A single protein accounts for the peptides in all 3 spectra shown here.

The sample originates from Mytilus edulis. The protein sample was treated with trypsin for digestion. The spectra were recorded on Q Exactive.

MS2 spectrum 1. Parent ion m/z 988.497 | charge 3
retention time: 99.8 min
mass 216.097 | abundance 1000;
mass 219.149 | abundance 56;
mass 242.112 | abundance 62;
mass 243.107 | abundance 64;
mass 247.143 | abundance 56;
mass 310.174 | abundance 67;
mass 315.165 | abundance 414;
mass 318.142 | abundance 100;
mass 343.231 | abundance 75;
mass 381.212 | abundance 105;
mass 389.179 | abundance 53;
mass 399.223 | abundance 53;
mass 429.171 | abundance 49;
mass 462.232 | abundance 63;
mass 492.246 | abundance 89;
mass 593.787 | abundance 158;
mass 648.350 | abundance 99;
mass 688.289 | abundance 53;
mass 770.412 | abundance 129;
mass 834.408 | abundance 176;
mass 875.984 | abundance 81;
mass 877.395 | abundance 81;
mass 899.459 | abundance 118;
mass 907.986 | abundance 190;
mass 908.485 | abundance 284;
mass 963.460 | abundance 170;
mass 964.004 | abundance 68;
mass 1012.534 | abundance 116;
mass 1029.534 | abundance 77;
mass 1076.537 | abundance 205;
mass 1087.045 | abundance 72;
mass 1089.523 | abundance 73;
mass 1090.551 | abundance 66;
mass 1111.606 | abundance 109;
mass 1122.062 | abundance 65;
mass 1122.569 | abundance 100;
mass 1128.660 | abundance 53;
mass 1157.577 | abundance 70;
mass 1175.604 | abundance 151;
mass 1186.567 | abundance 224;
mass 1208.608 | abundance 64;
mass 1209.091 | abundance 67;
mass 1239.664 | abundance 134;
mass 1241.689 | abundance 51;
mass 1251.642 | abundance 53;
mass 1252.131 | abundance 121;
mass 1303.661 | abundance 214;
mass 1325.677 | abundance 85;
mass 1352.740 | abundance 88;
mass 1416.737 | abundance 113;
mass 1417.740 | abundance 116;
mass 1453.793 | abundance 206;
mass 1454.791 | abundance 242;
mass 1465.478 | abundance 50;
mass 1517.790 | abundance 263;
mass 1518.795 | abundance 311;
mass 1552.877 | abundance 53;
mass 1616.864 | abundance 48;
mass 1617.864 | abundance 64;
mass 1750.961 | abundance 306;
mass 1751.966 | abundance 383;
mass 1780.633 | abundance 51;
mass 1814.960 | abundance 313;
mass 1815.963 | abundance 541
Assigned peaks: 492.246 y4 | 648.350 y5 | 834.408 y7 | 963.460 y8 | 1076.537 y9 | 1175.604 y10 | 1303.661 y11 | 1416.737 y12 | 1517.790 y13 | 1616.864 y14 | 1814.960 y16 | 907.986 y16^2 | 1122.062 y20^2 | 1157.577 y21^2 | 216.097 b2 | 315.165 b3 | 462.232 b4 | 770.412 y7-CH4SO | 899.459 y8-CH4SO | 1012.534 y9-CH4SO | 1111.606 y10-CH4SO | 1239.664 y11-CH4SO | 1352.740 y12-CH4SO | 1453.793 y13-CH4SO | 1750.961 y16-CH4SO | 875.984 y16-CH4SO^2 | 219.149 VF-CO internal | 243.107 NQ internal | 247.143 VF internal | 399.223 PTVT internal | 429.171 ADNQ internal | 908.485 y16^2 iso1 | 1122.569 y20^2 iso1 | 1417.740 y12 iso1 | 1454.791 y13-CH4SO iso1 | 1518.795 y13 iso1 | 1617.864 y14 iso1 | 1751.966 y16-CH4SO iso1 | 1815.963 y16 iso1
ID: SQVFSTAADNQPTVTIQVLEGERPM(+15.99)TK
How sure: high, 99%

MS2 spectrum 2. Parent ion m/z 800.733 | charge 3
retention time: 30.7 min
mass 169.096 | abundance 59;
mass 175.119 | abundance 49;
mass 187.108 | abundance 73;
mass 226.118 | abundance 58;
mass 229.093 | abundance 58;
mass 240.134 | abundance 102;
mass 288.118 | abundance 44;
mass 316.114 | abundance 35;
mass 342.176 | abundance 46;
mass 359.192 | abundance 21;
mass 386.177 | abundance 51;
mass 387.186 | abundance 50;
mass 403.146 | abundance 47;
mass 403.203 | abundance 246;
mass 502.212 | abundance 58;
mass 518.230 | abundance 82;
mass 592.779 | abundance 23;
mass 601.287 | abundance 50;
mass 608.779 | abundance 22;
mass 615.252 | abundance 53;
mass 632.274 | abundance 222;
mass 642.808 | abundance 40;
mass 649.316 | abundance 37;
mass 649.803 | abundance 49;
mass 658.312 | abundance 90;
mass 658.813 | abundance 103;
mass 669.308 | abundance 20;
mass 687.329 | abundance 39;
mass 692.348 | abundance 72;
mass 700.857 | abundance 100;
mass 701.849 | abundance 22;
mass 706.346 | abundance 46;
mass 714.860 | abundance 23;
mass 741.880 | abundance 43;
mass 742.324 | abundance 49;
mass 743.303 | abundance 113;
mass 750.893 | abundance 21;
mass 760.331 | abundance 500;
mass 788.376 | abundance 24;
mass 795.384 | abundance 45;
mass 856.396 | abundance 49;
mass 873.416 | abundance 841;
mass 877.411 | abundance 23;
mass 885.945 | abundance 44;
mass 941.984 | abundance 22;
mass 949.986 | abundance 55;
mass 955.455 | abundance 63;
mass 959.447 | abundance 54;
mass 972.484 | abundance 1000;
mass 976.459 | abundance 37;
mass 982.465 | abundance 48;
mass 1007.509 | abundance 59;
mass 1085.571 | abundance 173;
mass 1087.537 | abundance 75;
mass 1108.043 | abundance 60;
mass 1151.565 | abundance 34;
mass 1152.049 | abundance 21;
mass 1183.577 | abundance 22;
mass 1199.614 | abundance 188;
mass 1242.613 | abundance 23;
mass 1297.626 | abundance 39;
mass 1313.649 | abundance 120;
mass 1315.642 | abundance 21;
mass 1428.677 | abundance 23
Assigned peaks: 175.119 y1 | 403.203 y3 | 518.230 y4 | 632.274 y5 | 760.331 y6 | 873.416 y7 | 972.484 y8 | 1085.571 y9 | 1199.614 y10 | 1313.649 y11 | 885.945 y16^2 | 949.986 y17^2 | 1007.509 y18^2 | 187.108 b2 | 387.186 b4 | 502.212 b5 | 687.329 b7 | 788.376 b8 | 959.447 b10 | 1087.537 b11 | 601.287 b12^2 | 1315.642 b13 | 658.312 b13^2 | 714.860 b14^2 | 941.984 b18^2 | 386.177 y3-NH3 | 615.252 y5-NH3 | 742.324 y6-H2O | 743.303 y6-NH3 | 856.396 y7-NH3 | 955.455 y8-NH3 | 169.096 b2-H2O | 240.134 b3-H2O | 1183.577 b12-H2O | 592.779 b12-NH3^2 | 1297.626 b13-H2O | 649.316 b13-H2O^2 | 649.803 b13-NH3^2 | 706.346 b14-NH3^2 | 359.192 a4 | 229.093 NN internal | 288.118 SAE internal | 316.114 AED internal | 342.176 NNI internal | 403.146 SAED internal | 658.813 b13^2 iso1
ID: VSAEDKGTGNKNNIVIQNDNNR
How sure: high, 99%

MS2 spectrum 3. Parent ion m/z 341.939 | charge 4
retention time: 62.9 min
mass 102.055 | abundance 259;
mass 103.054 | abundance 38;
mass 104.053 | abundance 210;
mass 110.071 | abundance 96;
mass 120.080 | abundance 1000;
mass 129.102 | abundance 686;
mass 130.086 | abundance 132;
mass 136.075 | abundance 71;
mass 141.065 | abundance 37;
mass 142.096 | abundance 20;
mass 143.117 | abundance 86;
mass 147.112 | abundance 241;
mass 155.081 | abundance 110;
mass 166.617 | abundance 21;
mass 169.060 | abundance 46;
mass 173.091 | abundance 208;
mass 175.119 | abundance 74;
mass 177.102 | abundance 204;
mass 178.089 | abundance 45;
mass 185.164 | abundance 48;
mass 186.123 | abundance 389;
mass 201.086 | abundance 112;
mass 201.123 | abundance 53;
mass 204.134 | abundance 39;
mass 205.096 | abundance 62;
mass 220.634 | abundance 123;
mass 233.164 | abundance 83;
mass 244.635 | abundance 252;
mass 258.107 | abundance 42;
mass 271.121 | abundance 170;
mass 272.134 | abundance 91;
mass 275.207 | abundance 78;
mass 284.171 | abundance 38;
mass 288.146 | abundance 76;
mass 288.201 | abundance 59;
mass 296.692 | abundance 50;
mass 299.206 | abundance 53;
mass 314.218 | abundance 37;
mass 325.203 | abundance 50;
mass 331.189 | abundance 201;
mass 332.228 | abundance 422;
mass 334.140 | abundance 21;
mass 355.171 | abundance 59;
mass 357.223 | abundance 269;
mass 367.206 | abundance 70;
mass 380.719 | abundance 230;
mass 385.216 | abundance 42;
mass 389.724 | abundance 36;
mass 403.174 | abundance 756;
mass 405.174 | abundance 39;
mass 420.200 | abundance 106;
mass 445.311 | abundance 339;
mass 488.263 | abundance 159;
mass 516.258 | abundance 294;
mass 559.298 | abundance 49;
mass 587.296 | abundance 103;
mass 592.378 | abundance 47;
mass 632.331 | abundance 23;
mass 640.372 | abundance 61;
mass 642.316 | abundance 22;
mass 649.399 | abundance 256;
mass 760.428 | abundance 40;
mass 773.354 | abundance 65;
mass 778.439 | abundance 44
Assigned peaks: 147.112 y1 | 275.207 y2 | 332.228 y3 | 166.617 y3^2 | 445.311 y4 | 592.378 y5 | 296.692 y5^2 | 649.399 y6 | 325.203 y6^2 | 778.439 y7 | 389.724 y7^2 | 288.146 b2 | 403.174 b3 | 516.258 b4 | 587.296 b5 | 773.354 b7 | 129.102 y1-H2O | 130.086 y1-NH3 | 314.218 y3-H2O | 760.428 y7-H2O | 380.719 y7-H2O^2 | 271.121 b2-NH3 | 488.263 a4 | 559.298 a5 | 173.091 AE-CO internal | 177.102 GF-CO internal | 186.123 GK internal | 201.086 AE internal | 205.096 GF internal | 258.107 AEG internal | 272.134 RD internal | 299.206 LGK internal | 334.140 EGF internal | 385.216 RDI internal | 405.174 AEGF internal | 102.055 E immonium | 104.053 M immonium | 120.080 F immonium
ID: MRDIAEGFLGKK
How sure: high, 99%

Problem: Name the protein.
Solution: HSPA5 (MEDL_40066, A0A8S3T5E1).

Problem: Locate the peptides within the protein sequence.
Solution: MRDIAEGFLGKK (170-181), SQVFSTAADNQPTVTIQVLEGERPMTK (465-491), VSAEDKGTGNKNNIVIQNDNNR (528-549).

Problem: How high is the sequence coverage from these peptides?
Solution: 61 of 679 residues (9%).